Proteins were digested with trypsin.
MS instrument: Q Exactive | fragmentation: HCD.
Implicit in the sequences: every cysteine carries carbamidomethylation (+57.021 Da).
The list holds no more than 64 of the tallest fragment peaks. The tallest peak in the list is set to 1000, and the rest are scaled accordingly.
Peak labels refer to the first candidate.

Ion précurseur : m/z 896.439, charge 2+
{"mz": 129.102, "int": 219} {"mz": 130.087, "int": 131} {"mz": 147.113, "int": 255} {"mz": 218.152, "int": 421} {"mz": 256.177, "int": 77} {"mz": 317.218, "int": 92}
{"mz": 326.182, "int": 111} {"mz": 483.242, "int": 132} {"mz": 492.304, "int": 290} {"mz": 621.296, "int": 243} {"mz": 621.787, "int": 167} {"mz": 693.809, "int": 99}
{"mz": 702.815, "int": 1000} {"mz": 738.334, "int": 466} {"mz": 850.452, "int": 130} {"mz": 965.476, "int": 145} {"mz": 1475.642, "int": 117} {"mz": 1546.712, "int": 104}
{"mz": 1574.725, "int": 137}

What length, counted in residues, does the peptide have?
Residue count: 15.

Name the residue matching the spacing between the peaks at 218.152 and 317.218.
Observed difference: 99.066. Matching residue: valine (V). Residue mass: 99.068.

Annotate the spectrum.
b11²⁺ = 702.815; b12²⁺ = 738.334; y2 = 218.152; b4 = 492.304; y1 = 147.113; b10²⁺ = 621.296; y1-H2O = 129.102; b8 = 965.476; b13 = 1574.725; b8²⁺ = 483.242; y1-NH3 = 130.087; b7 = 850.452; b12 = 1475.642; b11-H2O²⁺ = 693.809; y3 = 317.218; b2 = 256.177

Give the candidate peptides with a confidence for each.
RVHVTQEDFEM[Dioxidation]AVAK
Conf.: strong